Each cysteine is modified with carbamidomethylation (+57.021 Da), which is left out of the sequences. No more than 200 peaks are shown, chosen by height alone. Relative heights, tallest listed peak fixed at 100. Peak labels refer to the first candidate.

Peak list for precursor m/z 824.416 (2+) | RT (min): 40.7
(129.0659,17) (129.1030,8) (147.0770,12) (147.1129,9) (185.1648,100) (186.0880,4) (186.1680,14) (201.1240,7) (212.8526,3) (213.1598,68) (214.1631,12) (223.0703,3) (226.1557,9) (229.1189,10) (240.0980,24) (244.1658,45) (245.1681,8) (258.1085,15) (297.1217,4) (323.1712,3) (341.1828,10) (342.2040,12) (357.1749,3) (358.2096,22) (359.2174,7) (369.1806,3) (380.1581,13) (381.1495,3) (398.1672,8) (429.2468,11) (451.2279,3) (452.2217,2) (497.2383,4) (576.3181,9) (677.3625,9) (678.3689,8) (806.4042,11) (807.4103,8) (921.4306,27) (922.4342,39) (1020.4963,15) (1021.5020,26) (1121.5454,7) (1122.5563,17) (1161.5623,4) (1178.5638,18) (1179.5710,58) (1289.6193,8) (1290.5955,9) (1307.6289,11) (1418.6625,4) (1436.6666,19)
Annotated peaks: 147.1129 [y1] | 244.1658 [y2] | 358.2096 [y3] | 429.2468 [y4] | 576.3181 [y5] | 677.3625 [y6] | 806.4042 [y7] | 921.4306 [y8] | 1020.4963 [y9] | 1121.5454 [y10] | 1178.5638 [y11] | 213.1598 [b2] | 342.2040 [b3] | 129.1030 [y1-H2O] | 226.1557 [y2-H2O] | 341.1828 [y3-NH3] | 1289.6193 [y12-NH3] | 1418.6625 [y13-NH3] | 185.1648 [a2] | 186.0880 [int. QG] | 201.1240 [int. TV] | 229.1189 [int. VE] | 240.0980 [int. EQ-H2O] | 258.1085 [int. EQ] | 357.1749 [int. VEQ] | 186.1680 [a2 iso1] | 214.1631 [b2 iso1] | 245.1681 [y2 iso1] | 678.3689 [y6 iso1] | 807.4103 [y7 iso1]
Peptide call: IVEQGTVDETFANPK
Confidence: high
Not ruled out: none found
PTMs: none; Monoisotopic mass: 1646.8152 Da; Explained intensity: 66%; Measured neutral mass: 1646.817 Da

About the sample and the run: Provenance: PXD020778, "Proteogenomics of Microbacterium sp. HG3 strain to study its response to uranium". The sample was prepared from Microbacterium sp. The sample: strain: HG3. Digestion protease: trypsin. Acquisition instrument: Q Exactive HF.